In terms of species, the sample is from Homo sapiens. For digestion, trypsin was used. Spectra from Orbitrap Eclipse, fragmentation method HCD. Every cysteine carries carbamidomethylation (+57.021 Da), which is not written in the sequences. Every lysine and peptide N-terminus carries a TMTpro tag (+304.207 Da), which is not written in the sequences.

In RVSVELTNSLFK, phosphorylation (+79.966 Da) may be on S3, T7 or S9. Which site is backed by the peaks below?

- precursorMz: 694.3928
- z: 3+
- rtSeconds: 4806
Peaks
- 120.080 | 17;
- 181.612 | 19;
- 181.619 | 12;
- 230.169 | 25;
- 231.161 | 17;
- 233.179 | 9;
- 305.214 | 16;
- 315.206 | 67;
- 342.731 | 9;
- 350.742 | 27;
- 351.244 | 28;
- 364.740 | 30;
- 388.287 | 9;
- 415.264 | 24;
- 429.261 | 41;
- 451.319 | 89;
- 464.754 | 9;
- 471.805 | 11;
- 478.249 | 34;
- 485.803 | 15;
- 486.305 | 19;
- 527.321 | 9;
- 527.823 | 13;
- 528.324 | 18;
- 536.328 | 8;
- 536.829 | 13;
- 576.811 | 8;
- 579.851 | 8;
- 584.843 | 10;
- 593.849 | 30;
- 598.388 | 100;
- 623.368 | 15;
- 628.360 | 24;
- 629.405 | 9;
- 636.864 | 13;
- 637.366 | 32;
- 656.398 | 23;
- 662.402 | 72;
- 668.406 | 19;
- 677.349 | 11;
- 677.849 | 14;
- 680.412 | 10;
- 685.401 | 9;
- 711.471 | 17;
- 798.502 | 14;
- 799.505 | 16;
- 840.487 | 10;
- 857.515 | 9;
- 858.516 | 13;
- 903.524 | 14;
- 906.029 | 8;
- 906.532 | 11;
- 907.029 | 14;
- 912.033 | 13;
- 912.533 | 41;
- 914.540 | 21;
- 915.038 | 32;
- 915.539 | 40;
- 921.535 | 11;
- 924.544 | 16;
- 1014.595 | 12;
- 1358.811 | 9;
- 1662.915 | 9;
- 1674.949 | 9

Fits S3, not T7: b5 2+ at 478.249 and y8 2+ at 628.360. The signal assigned to b5 2+ at 478.249, y8 2+ at 628.360 and y4 at 798.502 is compatible with S3 and not with S9. The modification is located at S3, i.e. RVS(ph)VELTNSLFK.

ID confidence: 0.99
Assignments:
598.39  y2
451.32  y1
315.21  b3-H3PO4 2+
429.26  b5-H3PO4 2+
478.25  b5 2+
364.74  b4-H3PO4 2+
628.36  y8 2+
711.47  y3
231.16  b1 2+
120.08  imm(F)
305.21  tag ion
485.80  b6-H3PO4 2+
798.50  y4
636.86  b9-H3PO4 2+
857.52  b5-H3PO4
629.41  b3-H3PO4
536.33  b7-H3PO4 2+